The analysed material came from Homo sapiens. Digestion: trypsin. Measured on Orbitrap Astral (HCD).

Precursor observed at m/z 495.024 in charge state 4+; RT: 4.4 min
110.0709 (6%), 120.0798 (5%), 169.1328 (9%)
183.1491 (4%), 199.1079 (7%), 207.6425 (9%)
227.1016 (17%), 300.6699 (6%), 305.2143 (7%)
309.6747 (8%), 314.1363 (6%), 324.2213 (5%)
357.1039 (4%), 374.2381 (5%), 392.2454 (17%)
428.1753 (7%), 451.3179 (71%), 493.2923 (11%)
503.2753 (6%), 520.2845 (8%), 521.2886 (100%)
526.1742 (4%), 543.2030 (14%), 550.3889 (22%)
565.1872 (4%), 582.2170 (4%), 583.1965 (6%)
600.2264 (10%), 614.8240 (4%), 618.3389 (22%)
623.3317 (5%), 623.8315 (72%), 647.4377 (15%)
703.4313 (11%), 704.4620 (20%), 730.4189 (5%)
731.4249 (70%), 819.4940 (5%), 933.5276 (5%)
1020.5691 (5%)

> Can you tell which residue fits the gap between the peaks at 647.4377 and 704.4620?
Subtraction gives 57.0243, which matches the residue mass of glycine (G) (57.0215).

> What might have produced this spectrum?
[TMTpro]-SEPIPESNDGPVK[TMTpro] - almost certain, 99%

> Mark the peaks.
451.3179 (y1), 550.3889 (y2), 647.4377 (y3), 324.2213 (y3^2+), 704.4620 (y4), 819.4940 (y5), 933.5276 (y6), 1020.5691 (y7), 623.8315 (y9^2+), 392.2454 (b1), 521.2886 (b2), 618.3389 (b3), 731.4249 (b4), 614.8240 (y9-H2O^2+), 503.2753 (b2-H2O), 493.2923 (a2), 703.4313 (a4), 199.1079 (internal-EP-CO), 227.1016 (internal-EP), 314.1363 (internal-PES), 428.1753 (internal-PESN), 543.2030 (internal-PESND), 600.2264 (internal-PESNDG), 305.2143 (tag ion)

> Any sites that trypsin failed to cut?
Zero missed sites.

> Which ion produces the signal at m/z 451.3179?
m/z 451.3179: y1, the last residue (K), charge 1+.

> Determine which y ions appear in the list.
y1, y2, y3, y4, y5, y6, y7 and y9.

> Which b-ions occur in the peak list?
b1, b2, b3 and b4.